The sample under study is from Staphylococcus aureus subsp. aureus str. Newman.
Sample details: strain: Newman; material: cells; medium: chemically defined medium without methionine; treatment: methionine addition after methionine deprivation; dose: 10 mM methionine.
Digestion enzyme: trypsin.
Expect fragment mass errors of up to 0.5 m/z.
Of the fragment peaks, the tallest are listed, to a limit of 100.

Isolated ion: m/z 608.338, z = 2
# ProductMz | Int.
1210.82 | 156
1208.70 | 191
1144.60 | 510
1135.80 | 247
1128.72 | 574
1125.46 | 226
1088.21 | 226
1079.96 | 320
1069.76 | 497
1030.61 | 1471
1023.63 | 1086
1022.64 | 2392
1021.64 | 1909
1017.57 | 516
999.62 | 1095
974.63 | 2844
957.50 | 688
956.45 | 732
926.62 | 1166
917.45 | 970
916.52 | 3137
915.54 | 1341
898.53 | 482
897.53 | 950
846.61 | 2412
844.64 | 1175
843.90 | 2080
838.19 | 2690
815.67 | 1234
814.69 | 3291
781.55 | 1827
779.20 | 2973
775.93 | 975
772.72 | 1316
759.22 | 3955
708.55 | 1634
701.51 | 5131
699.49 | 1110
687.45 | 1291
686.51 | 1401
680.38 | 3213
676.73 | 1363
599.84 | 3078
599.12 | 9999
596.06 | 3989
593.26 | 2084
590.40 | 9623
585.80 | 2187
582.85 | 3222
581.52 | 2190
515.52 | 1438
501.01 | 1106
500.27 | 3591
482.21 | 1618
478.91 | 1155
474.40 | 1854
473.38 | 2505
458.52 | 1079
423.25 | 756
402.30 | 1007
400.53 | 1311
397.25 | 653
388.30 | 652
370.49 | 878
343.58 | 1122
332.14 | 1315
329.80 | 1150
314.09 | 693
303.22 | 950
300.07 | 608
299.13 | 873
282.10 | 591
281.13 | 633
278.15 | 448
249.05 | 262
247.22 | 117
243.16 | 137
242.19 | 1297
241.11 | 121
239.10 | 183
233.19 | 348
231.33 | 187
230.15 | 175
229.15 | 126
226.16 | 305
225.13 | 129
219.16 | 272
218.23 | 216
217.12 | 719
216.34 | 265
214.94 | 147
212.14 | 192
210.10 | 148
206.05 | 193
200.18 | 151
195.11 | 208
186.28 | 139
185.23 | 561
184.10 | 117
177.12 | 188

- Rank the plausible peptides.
  SEGQLVEAVRK - 99%

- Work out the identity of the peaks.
  y2 at 303.22, y4 at 473.38, y6 at 701.51, y7 at 814.69, y9 at 999.62, y9++ at 500.27, y10 at 1128.72, b2 at 217.12, b5 at 515.52, b10 at 1069.76, b4 or y3 at 402.30, prec-H2O++ at 599.12, y7 isotope at 815.67

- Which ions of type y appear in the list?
  y2, y4, y6, y7, y9 and y10.

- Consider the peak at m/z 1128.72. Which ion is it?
  Peak at m/z 1128.72, assigned y10: the last 10 residues (EGQLVEAVRK), charge 1+.

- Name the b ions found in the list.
  b2, b5 and b10.

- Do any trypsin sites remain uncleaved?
  Uncut after R10; total 1.